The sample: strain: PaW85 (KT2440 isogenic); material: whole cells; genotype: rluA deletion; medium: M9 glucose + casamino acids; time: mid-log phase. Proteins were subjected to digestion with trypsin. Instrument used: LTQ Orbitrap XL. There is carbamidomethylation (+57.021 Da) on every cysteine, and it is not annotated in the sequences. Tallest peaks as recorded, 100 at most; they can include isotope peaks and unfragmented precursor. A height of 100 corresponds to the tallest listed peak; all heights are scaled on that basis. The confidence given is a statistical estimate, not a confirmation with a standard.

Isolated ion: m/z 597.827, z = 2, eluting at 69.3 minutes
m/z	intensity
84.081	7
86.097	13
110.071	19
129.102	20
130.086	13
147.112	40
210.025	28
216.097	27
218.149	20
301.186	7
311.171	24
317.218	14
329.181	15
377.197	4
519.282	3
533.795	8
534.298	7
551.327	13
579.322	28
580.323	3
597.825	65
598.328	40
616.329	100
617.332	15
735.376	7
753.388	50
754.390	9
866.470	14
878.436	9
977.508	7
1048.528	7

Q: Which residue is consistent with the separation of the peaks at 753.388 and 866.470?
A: The distance between the peaks is 113.082, which fits the residue mass of leucine or isoleucine (L/I), 113.084.

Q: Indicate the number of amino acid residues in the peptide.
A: 12 amino acid residues.

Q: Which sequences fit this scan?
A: GASLLHPSDVAK (99%)

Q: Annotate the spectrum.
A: immonium K-NH3 = 84.081, immonium L/I = 86.097, immonium H = 110.071, y1-H2O = 129.102, y1-NH3 = 130.086, y1 = 147.112, b3 = 216.097, y2 = 218.149, a4 = 301.186, b4-H2O = 311.171, y3 = 317.218, b4 = 329.181, y7++ = 377.197, y10++ = 533.795, y10++ 13C = 534.298, a6 = 551.327, b6 = 579.322, b6 13C = 580.323, p++ = 597.825, p++ 13C = 598.328, y6 = 616.329, y6 13C = 617.332, y7-H2O = 735.376, y7 = 753.388, y7 13C = 754.390, y8 = 866.470, b9 = 878.436, b10 = 977.508

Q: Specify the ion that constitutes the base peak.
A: The annotation at m/z 616.329 is y6, which stands for the last 6 residues (PSDVAK), charge 1+.